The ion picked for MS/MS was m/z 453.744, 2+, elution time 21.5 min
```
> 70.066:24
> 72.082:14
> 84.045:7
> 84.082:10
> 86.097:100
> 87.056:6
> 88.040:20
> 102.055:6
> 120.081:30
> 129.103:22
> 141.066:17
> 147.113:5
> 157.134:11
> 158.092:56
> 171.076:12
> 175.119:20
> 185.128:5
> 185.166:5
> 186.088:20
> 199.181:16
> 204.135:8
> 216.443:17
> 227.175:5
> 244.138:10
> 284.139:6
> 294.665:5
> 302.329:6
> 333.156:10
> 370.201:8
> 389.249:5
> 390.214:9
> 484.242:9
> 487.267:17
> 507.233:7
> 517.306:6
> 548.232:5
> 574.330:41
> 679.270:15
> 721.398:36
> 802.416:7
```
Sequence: NAFGQTLR (confidence 99%)
Modified residues: none; Explained intensity: 53%; Backbone bonds with an ion: 5 of 7; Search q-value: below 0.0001; Measured neutral mass: 905.473 Da; Residues the ladder does not order: N1-A2, T6-L7
Peak identities:
```
> 70.066:24 "?"
> 72.082:14 "?"
> 84.045:7 "imm Q-NH3"
> 84.082:10 "?"
> 86.097:100 "imm L/I"
> 87.056:6 "a1"
> 88.040:20 "?"
> 102.055:6 "?"
> 120.081:30 "imm F"
> 129.103:22 "?"
> 141.066:17 "?"
> 147.113:5 "?"
> 157.134:11 "?"
> 158.092:56 "a2"
> 171.076:12 "?"
> 175.119:20 "y1"
> 185.128:5 "?"
> 185.166:5 "?"
> 186.088:20 "b2"
> 199.181:16 "?"
> 204.135:8 "?"
> 216.443:17 "?"
> 227.175:5 "?"
> 244.138:10 "?"
> 284.139:6 "?"
> 294.665:5 "?"
> 302.329:6 "?"
> 333.156:10 "b3"
> 370.201:8 "?"
> 389.249:5 "y3"
> 390.214:9 "?"
> 484.242:9 "?"
> 487.267:17 "?"
> 507.233:7 "?"
> 517.306:6 "y4"
> 548.232:5 "?"
> 574.330:41 "y5"
> 679.270:15 "?"
> 721.398:36 "y6"
> 802.416:7 "?"
```

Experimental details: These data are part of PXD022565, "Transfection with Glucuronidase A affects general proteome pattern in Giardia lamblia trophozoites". The biological source of the sample is Giardia duodenalis assemblage B. Experimental condition: strain: WBC6; material: trophozoites; genotype: wild type (untransfected); medium: modified TYI-S-33. Protein digestion was performed with trypsin. The instrument was Q Exactive HF, and the fragmentation method was HCD.